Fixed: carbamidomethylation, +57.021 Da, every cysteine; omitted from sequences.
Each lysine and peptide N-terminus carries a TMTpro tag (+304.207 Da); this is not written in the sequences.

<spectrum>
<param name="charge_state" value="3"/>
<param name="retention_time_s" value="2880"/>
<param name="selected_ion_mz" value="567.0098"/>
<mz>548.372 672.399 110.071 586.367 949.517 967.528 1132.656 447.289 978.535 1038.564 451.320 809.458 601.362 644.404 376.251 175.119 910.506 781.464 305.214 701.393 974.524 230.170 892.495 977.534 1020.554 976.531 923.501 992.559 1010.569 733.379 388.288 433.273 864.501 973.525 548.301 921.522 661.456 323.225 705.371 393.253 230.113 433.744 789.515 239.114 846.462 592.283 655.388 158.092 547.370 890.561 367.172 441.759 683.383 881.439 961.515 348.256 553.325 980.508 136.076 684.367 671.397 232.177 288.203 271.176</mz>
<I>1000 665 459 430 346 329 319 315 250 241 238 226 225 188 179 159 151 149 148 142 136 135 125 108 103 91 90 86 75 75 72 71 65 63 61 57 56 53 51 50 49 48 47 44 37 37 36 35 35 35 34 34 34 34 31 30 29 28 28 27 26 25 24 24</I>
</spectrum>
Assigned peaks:
ion	m/z
y1 +K	451.320
y2 +P	548.372
y3 +I	661.456
y5 +GA	789.515
y6 +T	890.561
b1 +A	376.251
b2 +A	447.289
b4 +PG	601.362
b5 +A	672.399
b6 +H	809.458
b7 +T	910.506
b8 +G	967.528
b9 +A	1038.564
b7-18	892.495
b8-18	949.517
b9-18	1020.554
a1	348.256
a5	644.404
a6	781.464
a9	1010.569
int. TGA	230.113
int. HT	239.114
int. GAHT	367.172
imm(H)	110.071
tag ion	305.214
Rank 1: AAPGAHTGAIPK
ID confidence: confident, 99%
Monoisotopic mass: 1698.0074 Da; Mass error: +0.1 ppm; Observed mass: 1698.008 Da

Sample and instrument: Species sampled: Mus musculus. Recorded for this sample: material: chondrocytes; extract: total protein (unenriched); fraction: 09. The enzyme used for digestion was trypsin. Analysis was carried out on Orbitrap Fusion Lumos.